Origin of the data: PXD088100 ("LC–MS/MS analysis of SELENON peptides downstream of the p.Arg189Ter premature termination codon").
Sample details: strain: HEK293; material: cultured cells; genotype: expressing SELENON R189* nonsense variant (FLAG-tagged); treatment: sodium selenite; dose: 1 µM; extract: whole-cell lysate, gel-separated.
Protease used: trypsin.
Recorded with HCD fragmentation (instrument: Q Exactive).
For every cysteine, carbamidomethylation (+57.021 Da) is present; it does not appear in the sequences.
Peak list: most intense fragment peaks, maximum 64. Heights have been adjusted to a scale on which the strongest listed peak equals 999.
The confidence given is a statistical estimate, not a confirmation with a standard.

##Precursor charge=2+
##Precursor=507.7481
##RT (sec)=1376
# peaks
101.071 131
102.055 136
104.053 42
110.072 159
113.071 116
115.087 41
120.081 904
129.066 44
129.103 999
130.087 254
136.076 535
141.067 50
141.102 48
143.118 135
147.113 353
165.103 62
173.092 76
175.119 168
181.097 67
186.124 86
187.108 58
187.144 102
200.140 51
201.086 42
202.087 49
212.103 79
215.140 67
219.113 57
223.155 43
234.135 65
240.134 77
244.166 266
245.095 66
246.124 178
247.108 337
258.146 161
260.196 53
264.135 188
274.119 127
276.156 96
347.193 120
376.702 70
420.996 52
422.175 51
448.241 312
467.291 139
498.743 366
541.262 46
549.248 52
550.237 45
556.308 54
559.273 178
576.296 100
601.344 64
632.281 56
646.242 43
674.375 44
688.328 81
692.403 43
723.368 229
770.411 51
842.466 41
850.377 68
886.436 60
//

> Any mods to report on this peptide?
No.

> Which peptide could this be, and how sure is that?
QYFQTAEK
Estimated probability: 99%

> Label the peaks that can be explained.
101.07 = a1, 102.06 = Imm-E, 120.08 = Imm-F, 129.10 = y1-H2O, 130.09 = y1-NH3, 136.08 = Imm-Y, 147.11 = y1, 173.09 = internal TA, 201.09 = internal AE, 258.15 = y2-H2O, 264.14 = a2, 274.12 = b2-H2O, 276.16 = y2, 347.19 = y3, 422.18 = b3-NH3, 448.24 = y4, 498.74 = precursor-H2O^2, 549.25 = b4-H2O, 559.27 = y5-NH3, 576.30 = y5, 723.37 = y6, 850.38 = b7-H2O, 886.44 = y7

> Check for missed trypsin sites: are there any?
Missed cleavages: none.

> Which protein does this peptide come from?
Double-strand break repair protein MRE11 (MRE11, P49959), residues 435 to 442.